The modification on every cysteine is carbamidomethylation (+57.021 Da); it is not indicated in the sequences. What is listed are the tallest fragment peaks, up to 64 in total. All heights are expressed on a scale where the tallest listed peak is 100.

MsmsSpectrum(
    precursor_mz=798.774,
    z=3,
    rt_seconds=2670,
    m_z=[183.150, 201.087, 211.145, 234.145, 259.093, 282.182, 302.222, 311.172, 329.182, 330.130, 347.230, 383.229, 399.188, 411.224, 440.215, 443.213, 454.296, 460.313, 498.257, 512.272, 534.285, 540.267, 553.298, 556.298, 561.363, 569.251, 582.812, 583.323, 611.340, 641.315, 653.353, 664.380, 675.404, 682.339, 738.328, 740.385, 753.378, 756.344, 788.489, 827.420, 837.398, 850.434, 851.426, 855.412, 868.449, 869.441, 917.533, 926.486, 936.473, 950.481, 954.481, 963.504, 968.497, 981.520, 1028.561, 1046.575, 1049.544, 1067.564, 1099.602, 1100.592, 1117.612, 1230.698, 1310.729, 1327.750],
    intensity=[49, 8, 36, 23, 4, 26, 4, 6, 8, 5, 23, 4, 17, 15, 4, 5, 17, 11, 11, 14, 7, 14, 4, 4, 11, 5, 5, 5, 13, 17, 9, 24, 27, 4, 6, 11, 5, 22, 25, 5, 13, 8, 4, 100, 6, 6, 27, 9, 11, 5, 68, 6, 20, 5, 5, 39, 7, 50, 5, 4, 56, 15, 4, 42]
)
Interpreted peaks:
y2 234.145
y3 347.230
y4 460.313
y5 561.363
y6 675.404
y7 788.489
y8 917.533
y9 1046.575
y10 1117.612
y11 1230.698
y12 1327.750
y12^2 664.380
y20^2 1099.602
b5 498.257
b6 611.340
b7 740.385
b8 855.412
b9 954.481
b10 1067.564
y9-H2O 1028.561
y10-NH3 1100.592
y12-NH3 1310.729
b8-H2O 837.398
b9-H2O 936.473
a8 827.420
a9 926.486
int. LP-CO 183.150
int. AE 201.087
int. LP 211.145
int. EE 259.093
int. PLA 282.182
int. INT-H2O 311.172
int. INT 329.182
int. AEE 330.130
int. PTAE 399.188
int. PLAE 411.224
int. AELE 443.213
int. PTAEL 512.272
int. PLAEE 540.267
int. PTAELE 641.315
int. PLAEEI 653.353
Matches:
- VPTAELEDVLPLAEEINTILSK [high]
Cleavages seen: 17 of 21; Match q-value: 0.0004; Precursor neutral mass: 2393.300 Da

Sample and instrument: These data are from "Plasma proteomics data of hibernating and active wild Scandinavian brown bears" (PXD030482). Species of origin: Ursus arctos arctos. Sample conditions: material: blood plasma (EDTA); extract: 50K MWCO filter permeate. The sample was digested using trypsin. Setup: Q Exactive HF, HCD.